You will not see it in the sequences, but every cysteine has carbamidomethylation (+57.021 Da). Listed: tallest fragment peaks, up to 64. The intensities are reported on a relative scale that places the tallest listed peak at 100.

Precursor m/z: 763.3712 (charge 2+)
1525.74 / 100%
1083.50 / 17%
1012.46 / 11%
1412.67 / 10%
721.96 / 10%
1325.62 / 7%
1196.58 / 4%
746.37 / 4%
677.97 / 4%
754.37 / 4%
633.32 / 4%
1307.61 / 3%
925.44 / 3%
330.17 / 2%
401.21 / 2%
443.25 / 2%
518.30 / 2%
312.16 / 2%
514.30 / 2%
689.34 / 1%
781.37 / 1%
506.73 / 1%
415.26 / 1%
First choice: LSEIASYEDQKDK (near certain, 99%)
PTMs: none; Mass error: -1.9 ppm; Bonds covered: 8 of 12; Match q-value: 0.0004; Precursor neutral mass: 1524.728 Da
Marked peaks: 312.16 -> b3-H2O, 415.26 -> a4, 443.25 -> b4, 506.73 -> y8(2+), 518.30 -> y4, 633.32 -> y5, 746.37 -> b7-H2O, 754.37 -> parent-H2O(2+), 925.44 -> y7, 1012.46 -> y8, 1083.50 -> y9, 1196.58 -> y10, 1307.61 -> y11-H2O, 1325.62 -> y11, 1412.67 -> y12, 1525.74 -> parent

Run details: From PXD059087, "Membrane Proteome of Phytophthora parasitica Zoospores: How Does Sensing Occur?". Organism of origin: Phytophthora nicotianae. Recorded for this sample: material: zoospore flagella membrane fraction; time: zoospore stage; medium: V8 liquid medium, then 2% water agar for 7 days, zoospores released in water; extract: membrane-enriched (Mem-PER), SDS-PAGE gel band in-gel tryptic digest. Digest: trypsin. Instrument | timsTOF Pro.